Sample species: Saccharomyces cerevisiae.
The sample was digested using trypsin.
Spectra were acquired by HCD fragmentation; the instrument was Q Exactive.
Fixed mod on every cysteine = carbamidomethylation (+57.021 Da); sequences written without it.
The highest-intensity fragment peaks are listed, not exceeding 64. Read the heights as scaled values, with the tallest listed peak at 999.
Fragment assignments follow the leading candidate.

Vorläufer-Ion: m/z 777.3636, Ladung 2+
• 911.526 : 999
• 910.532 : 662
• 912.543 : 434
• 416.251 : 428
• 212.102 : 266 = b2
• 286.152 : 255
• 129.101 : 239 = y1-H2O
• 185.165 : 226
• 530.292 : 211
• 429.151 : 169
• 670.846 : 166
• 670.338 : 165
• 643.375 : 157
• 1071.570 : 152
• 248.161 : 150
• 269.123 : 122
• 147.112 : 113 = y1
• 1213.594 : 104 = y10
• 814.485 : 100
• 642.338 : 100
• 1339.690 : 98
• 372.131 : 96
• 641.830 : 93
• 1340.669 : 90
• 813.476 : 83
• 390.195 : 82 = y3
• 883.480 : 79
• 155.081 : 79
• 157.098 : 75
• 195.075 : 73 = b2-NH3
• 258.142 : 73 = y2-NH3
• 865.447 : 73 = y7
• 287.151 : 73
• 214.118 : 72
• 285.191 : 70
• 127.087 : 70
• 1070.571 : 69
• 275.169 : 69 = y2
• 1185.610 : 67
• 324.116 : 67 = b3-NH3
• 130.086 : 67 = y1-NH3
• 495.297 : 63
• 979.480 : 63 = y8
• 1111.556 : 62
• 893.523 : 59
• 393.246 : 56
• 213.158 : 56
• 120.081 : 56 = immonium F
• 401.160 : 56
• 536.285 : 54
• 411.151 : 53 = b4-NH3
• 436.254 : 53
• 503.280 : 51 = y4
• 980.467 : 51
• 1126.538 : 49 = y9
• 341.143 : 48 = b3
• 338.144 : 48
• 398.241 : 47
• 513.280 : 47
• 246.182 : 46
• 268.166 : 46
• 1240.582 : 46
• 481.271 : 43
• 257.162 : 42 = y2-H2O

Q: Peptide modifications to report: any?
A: No, none to report.

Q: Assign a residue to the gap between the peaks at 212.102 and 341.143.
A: The spacing comes out at 129.041. That corresponds to glutamate (E), residue mass 129.043.

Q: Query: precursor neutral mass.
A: The value is 1552.713 Da, the product of (m/z − 1.00728) and 2.

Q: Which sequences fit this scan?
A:
  NPESFNSFQIDQK - 99%